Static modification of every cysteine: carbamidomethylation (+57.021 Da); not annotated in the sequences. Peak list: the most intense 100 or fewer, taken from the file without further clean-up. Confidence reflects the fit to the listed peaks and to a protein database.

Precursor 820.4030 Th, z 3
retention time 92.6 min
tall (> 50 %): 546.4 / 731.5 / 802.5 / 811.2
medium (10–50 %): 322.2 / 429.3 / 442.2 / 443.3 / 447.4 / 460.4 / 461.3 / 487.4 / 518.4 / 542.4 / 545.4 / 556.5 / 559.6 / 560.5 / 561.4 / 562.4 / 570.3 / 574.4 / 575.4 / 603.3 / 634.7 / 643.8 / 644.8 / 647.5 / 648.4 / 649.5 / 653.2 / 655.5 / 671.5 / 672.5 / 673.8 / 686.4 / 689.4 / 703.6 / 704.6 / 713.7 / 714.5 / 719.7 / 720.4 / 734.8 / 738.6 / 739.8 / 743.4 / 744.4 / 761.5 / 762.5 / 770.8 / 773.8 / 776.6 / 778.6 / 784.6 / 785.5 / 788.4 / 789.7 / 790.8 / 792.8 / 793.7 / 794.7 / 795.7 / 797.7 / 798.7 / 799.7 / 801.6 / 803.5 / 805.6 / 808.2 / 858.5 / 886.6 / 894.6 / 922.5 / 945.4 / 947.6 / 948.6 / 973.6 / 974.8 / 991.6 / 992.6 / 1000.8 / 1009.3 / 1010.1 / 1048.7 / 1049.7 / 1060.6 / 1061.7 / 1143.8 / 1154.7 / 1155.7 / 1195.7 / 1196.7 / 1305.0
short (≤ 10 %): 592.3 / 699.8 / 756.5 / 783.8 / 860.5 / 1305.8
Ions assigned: 442.2 -> y4, 570.3 -> y5 +Q, 671.5 -> y6 +T, 886.6 -> y8 +SQ, 973.6 -> y9 +S, 1060.6 -> y10 +S, 653.2 -> y12(2+) +PF, 794.7 -> y14(2+) +PW, 858.5 -> y16(2+) +AG, 922.5 -> y17(2+) +Q, 545.4 -> b5, 1009.3 -> b19(2+), 672.5 -> y6 M+1, 1061.7 -> y10 M+1
Peptide: TGKQ(+0.98)EAQAGPWPFSSSQTQPAVR (70%) or TGKQEAQ(+0.98)AGPWPFSSSQTQPAVR (15%) or TGKQEAQAGPWPFSSSQTQPAVR at M+1 (5%)
Species: Homo sapiens | Precursor neutral mass: 2458.187 Da

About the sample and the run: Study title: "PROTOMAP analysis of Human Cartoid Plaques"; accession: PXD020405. The biological material was derived from Homo sapiens. Experimental condition: material: carotid atherosclerotic plaque tissue; clinical group: carotid atherosclerosis; method: SDS-PAGE in-gel tryptic digest, label-free LC-MS/MS; fraction: gel band 5. Digestion of the proteins employed trypsin. Fragmentation was done with CID. Fragment masses are of low resolution, good to about 0.5 m/z.